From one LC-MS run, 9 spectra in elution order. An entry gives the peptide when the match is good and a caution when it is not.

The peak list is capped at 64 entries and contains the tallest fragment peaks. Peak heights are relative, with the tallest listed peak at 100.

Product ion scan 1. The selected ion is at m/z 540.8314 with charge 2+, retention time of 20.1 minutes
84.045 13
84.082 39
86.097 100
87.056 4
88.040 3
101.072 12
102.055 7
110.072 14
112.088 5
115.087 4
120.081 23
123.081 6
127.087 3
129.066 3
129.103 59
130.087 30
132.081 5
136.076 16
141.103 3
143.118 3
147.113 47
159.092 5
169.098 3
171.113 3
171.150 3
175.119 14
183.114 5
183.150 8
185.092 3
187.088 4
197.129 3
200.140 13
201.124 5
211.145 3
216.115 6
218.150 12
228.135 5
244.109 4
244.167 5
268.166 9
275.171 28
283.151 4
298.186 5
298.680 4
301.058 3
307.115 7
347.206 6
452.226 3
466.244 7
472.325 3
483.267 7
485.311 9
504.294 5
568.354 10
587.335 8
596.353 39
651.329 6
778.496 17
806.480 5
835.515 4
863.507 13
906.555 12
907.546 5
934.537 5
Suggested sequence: (+27.99)-LRQGLPIGAK (85%)
Molecular formula: C48H85N15O13
Theoretical neutral mass: 1079.6451 Da
Bond coverage: 7 of 9
Fragment ions: 84.045 is Q-NH3 immonium; 84.082 is K-NH3 immonium; 86.097 is L/I immonium; 101.072 is Q immonium; 112.088 is R-NH3 immonium; 129.066 is int GA; 129.103 is y1-H2O; 130.087 is y1-NH3; 143.118 is int GL-CO; 147.113 is y1; 171.113 is int GL; 183.150 is int LP-CO; 200.140 is y2-H2O; 201.124 is y2-NH3; 211.145 is int LP; 218.150 is y2; 268.166 is int GLP; 275.171 is y3; 298.186 is b2; 298.680 is b5²⁺; 347.206 is b6²⁺; 466.244 is b4-NH3; 483.267 is b4; 485.311 is y5; 568.354 is a5; 596.353 is b5; 778.496 is a7; 806.480 is b7; 835.515 is a8; 863.507 is b8; 906.555 is a9; 934.537 is b9

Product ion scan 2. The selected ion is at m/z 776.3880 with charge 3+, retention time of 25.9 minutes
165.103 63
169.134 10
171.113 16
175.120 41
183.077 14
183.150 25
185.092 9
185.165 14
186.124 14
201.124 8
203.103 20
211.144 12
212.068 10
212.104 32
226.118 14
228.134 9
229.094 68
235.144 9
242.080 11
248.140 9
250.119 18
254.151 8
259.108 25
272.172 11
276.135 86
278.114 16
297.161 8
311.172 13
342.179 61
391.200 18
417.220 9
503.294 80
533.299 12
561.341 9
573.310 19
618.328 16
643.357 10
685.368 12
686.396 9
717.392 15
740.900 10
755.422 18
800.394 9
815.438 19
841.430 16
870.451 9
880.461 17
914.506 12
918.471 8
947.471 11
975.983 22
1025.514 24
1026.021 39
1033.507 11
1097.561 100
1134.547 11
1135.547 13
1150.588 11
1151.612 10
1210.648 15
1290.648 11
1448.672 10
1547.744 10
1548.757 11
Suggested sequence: FQVGPDSDRTAGTLYVDGGTIR isolated at M+2 (90%)
Molecular formula: C100H157N29O35
Theoretical neutral mass: 2324.1397 Da
Bond coverage: 10 of 21
Fragment ions: 175.120 is y1; 186.124 is y3-H2O²⁺; 248.140 is a2; 254.151 is int VGP; 259.108 is b2-NH3; 276.135 is b2; 503.294 is y5; 618.328 is y6; 717.392 is y7; 841.430 is y16²⁺; 880.461 is y8; 947.471 is y18²⁺; 975.983 is y19²⁺; 1025.514 is y20²⁺; 1026.021 is y20²⁺ iso1; 1151.612 is y11

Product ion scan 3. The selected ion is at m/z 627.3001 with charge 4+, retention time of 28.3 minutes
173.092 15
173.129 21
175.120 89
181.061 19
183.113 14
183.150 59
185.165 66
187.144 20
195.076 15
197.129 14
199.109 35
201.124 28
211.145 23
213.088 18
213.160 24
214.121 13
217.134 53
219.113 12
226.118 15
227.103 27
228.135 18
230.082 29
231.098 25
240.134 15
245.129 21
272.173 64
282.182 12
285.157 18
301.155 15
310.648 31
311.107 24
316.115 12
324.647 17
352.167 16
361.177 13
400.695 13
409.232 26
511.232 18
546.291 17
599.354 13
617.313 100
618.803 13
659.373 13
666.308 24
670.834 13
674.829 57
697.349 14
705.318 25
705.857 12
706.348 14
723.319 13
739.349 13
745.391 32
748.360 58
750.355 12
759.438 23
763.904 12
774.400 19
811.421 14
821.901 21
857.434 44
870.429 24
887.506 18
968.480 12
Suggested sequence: EEGGRHTPFFN(+0.98)GYRPQFYFR (90%)
Molecular formula: C117H156N32O31
Theoretical neutral mass: 2505.1614 Da
Bond coverage: 9 of 19
Fragment ions: 175.120 is y1; 231.098 is a2; 316.115 is b3; 324.647 is b6-H2O²⁺; 511.232 is b5-H2O; 617.313 is y9²⁺; 666.308 is b6; 674.829 is y10²⁺; 748.360 is y11²⁺; 821.901 is y12²⁺; 857.434 is y6; 870.429 is y13²⁺

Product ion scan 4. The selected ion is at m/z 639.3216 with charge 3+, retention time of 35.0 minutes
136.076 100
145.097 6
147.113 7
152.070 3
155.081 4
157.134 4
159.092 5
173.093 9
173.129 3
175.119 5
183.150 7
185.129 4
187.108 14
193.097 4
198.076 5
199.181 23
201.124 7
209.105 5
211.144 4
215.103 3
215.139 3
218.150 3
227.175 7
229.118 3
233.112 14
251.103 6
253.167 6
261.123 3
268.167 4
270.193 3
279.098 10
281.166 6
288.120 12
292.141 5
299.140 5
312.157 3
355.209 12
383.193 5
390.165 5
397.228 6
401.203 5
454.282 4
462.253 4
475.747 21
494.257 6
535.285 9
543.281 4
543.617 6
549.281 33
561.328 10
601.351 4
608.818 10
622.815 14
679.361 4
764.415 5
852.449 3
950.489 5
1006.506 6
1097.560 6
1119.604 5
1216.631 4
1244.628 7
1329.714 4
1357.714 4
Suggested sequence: LRPH(+57.02)PYEFFLYYDV (35%)
Fragment ions: 136.076 is Y immonium; 175.119 is b3-H2O²⁺; 215.103 is y2-H2O; 233.112 is y2; 251.103 is int YD-CO; 253.167 is b2-NH3; 261.123 is int PY; 270.193 is b2; 279.098 is int YD; 281.166 is b4²⁺; 292.141 is int PH(+57.02); 390.165 is int PYE; 475.747 is b7²⁺; 549.281 is b8²⁺; 561.328 is b4; 622.815 is b9²⁺; 679.361 is b10²⁺; 950.489 is b7; 1097.560 is b8; 1216.631 is a9; 1244.628 is b9; 1329.714 is a10; 1357.714 is b10

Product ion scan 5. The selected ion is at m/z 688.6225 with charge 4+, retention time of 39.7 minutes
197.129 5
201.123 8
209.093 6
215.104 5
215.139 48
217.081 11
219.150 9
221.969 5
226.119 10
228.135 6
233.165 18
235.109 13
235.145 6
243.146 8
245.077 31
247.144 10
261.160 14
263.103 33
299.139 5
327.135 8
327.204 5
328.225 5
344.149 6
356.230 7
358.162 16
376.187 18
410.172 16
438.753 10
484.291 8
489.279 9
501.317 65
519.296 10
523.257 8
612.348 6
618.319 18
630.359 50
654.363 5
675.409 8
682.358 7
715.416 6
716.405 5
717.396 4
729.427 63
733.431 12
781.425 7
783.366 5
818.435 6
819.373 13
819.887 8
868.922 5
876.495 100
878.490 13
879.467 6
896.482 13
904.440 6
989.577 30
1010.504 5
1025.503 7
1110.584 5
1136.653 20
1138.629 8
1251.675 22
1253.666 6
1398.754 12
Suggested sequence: TLLNKYYVDELFDFLFVEPTKR isolated at M+1 (99%)
Molecular formula: C132H196N28O36
Theoretical neutral mass: 2749.4367 Da
Bond coverage: 13 of 21
Fragment ions: 197.129 is b2-H2O; 215.104 is int VD; 215.139 is b2; 217.081 is int DE-CO; 219.150 is int FV-CO; 228.135 is int LN; 233.165 is int LF-CO; 235.109 is int FD-CO; 243.146 is int NK; 245.077 is int DE; 247.144 is int FV; 261.160 is int LF; 263.103 is int FD; 299.139 is int YY-CO; 327.135 is int YY; 327.204 is int PTK; 328.225 is b3; 344.149 is int VDE; 356.230 is int LNK; 358.162 is int DEL; 376.187 is int LFD; 410.172 is int FDF; 438.753 is y7²⁺; 484.291 is y4-NH3; 489.279 is b8-H2O²⁺; 501.317 is y4; 519.296 is int LNKY; 523.257 is int LFDF; 612.348 is y5-H2O; 630.359 is y5; 715.416 is b6-H2O; 716.405 is b6-NH3; 729.427 is y6; 733.431 is b6; 876.495 is y7; 878.490 is b7-H2O; 879.467 is b7-NH3; 896.482 is b7; 989.577 is y8; 1110.584 is b9; 1136.653 is y9; 1251.675 is y10; 1398.754 is y11

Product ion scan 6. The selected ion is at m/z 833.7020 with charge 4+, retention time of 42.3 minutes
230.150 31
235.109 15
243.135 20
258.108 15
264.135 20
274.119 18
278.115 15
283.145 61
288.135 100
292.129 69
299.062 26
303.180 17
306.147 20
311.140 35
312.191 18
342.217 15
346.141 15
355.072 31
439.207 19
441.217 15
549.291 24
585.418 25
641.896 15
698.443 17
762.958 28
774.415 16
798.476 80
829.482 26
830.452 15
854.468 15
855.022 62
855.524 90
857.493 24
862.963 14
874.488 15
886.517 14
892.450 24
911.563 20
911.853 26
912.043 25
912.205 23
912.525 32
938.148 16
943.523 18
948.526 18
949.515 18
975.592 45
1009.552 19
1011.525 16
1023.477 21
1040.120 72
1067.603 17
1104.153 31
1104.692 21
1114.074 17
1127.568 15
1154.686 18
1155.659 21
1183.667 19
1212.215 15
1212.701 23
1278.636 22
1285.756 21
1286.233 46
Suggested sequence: GTFYQYFDTKEQLLAELLREGLELLLAR isolated at M+2 (90%); or GTFYQ(+0.98)YFDTKEQLLAELLREGLELLLAR isolated at M+1 (5%)
Molecular formula: C154H241N37O45
Theoretical neutral mass: 3328.7707 Da
Bond coverage: 15 of 27
Fragment ions, assuming the first: 288.135 is b3-H2O; 306.147 is b3; 342.217 is y3-NH3; 585.418 is y5; 641.896 is y11²⁺; 698.443 is y12²⁺; 762.958 is y13²⁺; 798.476 is y14²⁺; 855.022 is y15²⁺; 855.524 is y15²⁺ iso1; 857.493 is y22³⁺; 911.563 is y16²⁺; 911.853 is y23³⁺; 975.592 is y17²⁺; 1040.120 is y18²⁺; 1104.153 is y19²⁺; 1154.686 is y20²⁺; 1212.215 is y21²⁺; 1285.756 is y22²⁺

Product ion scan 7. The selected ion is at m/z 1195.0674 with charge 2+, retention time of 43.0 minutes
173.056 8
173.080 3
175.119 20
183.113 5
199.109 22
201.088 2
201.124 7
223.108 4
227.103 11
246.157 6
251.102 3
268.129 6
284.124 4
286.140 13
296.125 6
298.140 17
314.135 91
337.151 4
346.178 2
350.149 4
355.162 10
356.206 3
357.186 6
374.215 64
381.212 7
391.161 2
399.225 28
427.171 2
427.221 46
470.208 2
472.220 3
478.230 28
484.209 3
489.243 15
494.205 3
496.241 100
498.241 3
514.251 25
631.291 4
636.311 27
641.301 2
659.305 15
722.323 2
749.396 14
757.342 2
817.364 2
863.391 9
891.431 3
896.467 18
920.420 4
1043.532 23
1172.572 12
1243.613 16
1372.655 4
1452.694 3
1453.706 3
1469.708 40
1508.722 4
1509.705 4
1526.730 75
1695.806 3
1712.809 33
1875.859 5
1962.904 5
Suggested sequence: (+27.99)-LGDISYWGPEAEFFIFDQAR (90%)
Molecular formula: C113H153N25O33
Theoretical neutral mass: 2388.1063 Da
Bond coverage: 18 of 19
Fragment ions: 173.056 is int GD; 175.119 is y1; 183.113 is int IS-H2O; 199.109 is b2; 201.088 is int EA; 201.124 is int IS; 223.108 is int SY-CO; 227.103 is int PE; 246.157 is y2; 251.102 is int SY; 284.124 is int GPE; 286.140 is a3; 296.125 is b3-H2O; 298.140 is int PEA; 314.135 is b3; 350.149 is int YW; 355.162 is int GPEA; 356.206 is y3-H2O; 357.186 is y3-NH3; 374.215 is y3; 391.161 is int FDQ; 399.225 is a4; 427.221 is b4; 470.208 is int WGPE; 472.220 is y4-NH3; 489.243 is y4; 494.205 is int SYWG; 496.241 is b5-H2O; 514.251 is b5; 636.311 is y5; 659.305 is b6-H2O; 749.396 is y6; 863.391 is b7; 896.467 is y7; 920.420 is b8; 1043.532 is y8; 1172.572 is y9; 1243.613 is y10; 1372.655 is y11; 1452.694 is y12-NH3; 1453.706 is y12-NH3 iso1; 1469.708 is y12; 1508.722 is y13-H2O; 1509.705 is y13-NH3; 1526.730 is y13; 1712.809 is y14; 1875.859 is y15; 1962.904 is y16

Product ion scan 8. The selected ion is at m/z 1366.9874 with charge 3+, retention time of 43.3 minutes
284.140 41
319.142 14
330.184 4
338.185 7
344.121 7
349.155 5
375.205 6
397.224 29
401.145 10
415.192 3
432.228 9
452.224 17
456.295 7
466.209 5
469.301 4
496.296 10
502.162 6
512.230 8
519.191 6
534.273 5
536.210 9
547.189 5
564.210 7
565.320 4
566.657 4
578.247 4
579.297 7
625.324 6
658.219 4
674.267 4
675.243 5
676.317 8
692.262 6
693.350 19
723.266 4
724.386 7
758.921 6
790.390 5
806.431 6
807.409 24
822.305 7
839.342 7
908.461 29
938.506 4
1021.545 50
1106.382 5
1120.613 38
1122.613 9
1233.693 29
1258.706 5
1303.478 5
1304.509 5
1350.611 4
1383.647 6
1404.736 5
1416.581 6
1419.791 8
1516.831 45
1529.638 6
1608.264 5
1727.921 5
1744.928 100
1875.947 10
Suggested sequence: NNDGYQFGDEYLLNFGFNLMPMPWLVLTNQLNYR isolated at M+2 (65%); or NNDGYQFGDEYLLN(+0.98)FGFNLMPMPWLVLTNQLNYR isolated at M+1 (20%); or NNDGYQFGDEYLLNFGFN(+0.98)LMPMPWLVLTNQLNYR isolated at M+1 (15%)
Fragment ions, assuming the first: 284.140 is int PW; 319.142 is int NFG; 338.185 is y2; 344.121 is b3; 349.155 is int GYQ; 375.205 is int LNF; 397.224 is int PWL; 401.145 is b4; 432.228 is int LNFG; 452.224 is y3; 466.209 is int NFGF; 496.296 is int PWLV; 512.230 is int PMPW; 536.210 is a5; 547.189 is b5-NH3; 564.210 is b5; 565.320 is y4; 675.243 is b6-NH3; 692.262 is b6; 724.386 is int PMPWLV; 758.921 is y12²⁺; 790.390 is y6-NH3; 807.409 is y6; 822.305 is b7-NH3; 839.342 is b7; 908.461 is y7; 1021.545 is y8; 1120.613 is y9; 1233.693 is y10; 1303.478 is b11; 1416.581 is b12; 1419.791 is y11; 1516.831 is y12; 1529.638 is b13; 1727.921 is y14-NH3; 1744.928 is y14; 1875.947 is y15

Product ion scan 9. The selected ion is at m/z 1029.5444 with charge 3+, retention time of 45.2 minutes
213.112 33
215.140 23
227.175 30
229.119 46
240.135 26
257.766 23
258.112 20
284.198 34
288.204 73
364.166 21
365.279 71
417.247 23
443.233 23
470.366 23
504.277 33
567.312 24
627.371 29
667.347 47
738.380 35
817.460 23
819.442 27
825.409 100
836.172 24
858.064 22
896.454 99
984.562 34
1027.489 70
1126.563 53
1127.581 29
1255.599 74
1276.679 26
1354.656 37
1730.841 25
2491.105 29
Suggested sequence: LLGITEPFLYELSGVVVEVMASAYSELR isolated at M+1 (99%)
Molecular formula: C142H225N31O43S
Theoretical neutral mass: 3084.6093 Da
Bond coverage: 15 of 27
Fragment ions: 215.140 is int IT; 227.175 is b2; 229.119 is int VE; 284.198 is b3; 288.204 is y2; 417.247 is y3; 504.277 is y4; 627.371 is b6; 667.347 is y5; 738.380 is y6; 825.409 is y7; 896.454 is y8; 1027.489 is y9; 1126.563 is y10; 1255.599 is y11; 1276.679 is b11; 1354.656 is y12

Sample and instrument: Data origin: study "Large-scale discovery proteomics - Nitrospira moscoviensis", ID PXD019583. Sample source (organism): Nitrospira moscoviensis. The sample: strain: M-1; genome: NZ_CP011801.1; material: cells; medium: NOB mineral salts medium with nitrite; setting: membrane bioreactor, steady state; extract: membrane protein fraction (DDM solubilised). Digestion was done with trypsin. Tandem mass spectra were obtained on Q Exactive.